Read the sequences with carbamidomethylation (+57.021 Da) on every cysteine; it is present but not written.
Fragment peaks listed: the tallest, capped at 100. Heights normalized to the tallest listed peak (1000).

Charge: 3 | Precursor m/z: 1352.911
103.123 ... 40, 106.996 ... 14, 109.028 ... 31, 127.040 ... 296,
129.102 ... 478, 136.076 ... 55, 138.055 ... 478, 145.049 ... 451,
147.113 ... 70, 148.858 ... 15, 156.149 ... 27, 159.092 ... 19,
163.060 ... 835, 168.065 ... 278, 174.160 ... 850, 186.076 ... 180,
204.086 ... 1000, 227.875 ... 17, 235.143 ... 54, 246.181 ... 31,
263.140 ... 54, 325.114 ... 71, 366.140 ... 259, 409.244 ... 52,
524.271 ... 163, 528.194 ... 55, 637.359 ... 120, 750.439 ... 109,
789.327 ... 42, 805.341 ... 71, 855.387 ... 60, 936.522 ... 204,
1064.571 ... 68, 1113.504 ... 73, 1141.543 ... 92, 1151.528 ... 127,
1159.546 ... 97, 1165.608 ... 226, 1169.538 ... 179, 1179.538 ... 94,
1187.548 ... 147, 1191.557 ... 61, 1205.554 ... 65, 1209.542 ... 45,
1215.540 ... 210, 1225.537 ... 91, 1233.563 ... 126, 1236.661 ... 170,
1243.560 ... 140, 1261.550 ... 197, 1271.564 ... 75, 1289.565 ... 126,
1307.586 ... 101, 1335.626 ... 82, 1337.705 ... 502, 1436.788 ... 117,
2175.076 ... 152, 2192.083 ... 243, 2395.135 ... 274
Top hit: YVYN[Glycan:HexNAc2Hex9]DTVTATQWLIDYVK (0.90)
Chemical formula: C173H266N24O86 | Matched intensity: 51% | Bonds covered: 13 of 17 | Observed mass: 4055.711 Da | Order not fixed by the main ion series: Y1-V2, Y3-T6
Marked peaks:
m/z 129.102: y1-H2O
m/z 136.076: immonium Y
m/z 138.055: oxonium HexNAc fragment
m/z 147.113: y1
m/z 159.092: immonium W
m/z 168.065: oxonium HexNAc-2H2O
m/z 186.076: oxonium HexNAc-H2O
m/z 204.086: oxonium HexNAc
m/z 235.143: a2
m/z 246.181: y2
m/z 263.140: b2
m/z 366.140: oxonium HexHexNAc
m/z 409.244: y3
m/z 524.271: y4
m/z 528.194: oxonium Hex2HexNAc
m/z 637.359: y5
m/z 750.439: y6
m/z 855.387: b7
m/z 936.522: y7
m/z 1064.571: y8
m/z 1165.608: y9
m/z 1236.661: y10
m/z 1337.705: y11
m/z 1436.788: y12
m/z 2192.083: Y0
m/z 2395.135: Y1

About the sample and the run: Digestion: trypsin.